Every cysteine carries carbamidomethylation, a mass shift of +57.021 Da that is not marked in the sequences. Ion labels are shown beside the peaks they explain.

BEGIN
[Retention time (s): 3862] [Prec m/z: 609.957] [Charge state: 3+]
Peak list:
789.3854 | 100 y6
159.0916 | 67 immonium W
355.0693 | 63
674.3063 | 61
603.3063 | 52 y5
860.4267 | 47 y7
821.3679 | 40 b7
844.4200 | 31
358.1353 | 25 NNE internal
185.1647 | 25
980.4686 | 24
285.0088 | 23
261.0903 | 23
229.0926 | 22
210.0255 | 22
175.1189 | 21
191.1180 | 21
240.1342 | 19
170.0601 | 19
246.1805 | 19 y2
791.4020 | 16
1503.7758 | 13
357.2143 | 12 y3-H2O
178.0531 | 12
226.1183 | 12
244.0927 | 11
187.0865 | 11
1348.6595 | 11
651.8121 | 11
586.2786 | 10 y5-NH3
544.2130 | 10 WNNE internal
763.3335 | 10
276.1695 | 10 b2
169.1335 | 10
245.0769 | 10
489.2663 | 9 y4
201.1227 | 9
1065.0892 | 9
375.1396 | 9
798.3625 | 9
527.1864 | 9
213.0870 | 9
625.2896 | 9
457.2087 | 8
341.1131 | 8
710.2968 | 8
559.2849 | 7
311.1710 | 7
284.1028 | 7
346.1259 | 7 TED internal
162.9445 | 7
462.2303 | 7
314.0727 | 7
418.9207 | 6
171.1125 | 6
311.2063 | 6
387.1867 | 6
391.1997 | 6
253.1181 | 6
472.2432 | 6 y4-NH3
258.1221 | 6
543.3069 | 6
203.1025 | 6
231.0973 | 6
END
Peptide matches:
1) FKTEDEAFAWNNEVK | 99%
PTMs: none | Matched intensity: 37% | Cleavages seen: 7 of 14 | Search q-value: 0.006

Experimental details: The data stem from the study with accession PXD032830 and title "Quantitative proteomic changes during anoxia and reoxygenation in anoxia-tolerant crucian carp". Sample details: organism: Carassius carassius. Proteins were digested with trypsin. Instrument used: Q Exactive.